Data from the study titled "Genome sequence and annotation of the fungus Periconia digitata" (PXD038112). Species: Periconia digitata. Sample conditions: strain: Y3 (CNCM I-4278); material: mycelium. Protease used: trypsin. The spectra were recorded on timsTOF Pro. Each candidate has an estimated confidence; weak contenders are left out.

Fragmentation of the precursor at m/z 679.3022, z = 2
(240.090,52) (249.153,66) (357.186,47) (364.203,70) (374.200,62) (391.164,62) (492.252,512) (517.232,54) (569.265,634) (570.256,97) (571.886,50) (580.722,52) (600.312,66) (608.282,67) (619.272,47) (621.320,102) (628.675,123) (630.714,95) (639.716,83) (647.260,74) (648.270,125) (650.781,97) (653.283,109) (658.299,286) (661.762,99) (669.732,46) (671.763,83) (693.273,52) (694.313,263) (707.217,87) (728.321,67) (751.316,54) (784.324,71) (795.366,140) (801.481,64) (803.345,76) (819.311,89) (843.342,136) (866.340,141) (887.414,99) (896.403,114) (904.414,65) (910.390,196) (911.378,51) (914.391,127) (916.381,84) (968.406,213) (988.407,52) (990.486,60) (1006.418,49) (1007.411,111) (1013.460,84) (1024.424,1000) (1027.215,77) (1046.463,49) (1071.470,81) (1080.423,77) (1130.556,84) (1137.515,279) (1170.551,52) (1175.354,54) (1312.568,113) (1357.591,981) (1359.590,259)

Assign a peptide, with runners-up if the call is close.
GYIGGDTSDPGYR - 99%

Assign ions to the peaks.
y4+ = 492.252, y11++ = 569.265, y12++ = 650.781, y6+ = 694.313, b8+ = 751.316, y7+ = 795.366, b9+ = 866.340, y8+ = 910.390, y10-H2O+ = 1006.418, y10-NH3+ = 1007.411, y10+ = 1024.424, y11+ = 1137.515, precursor+ = 1357.591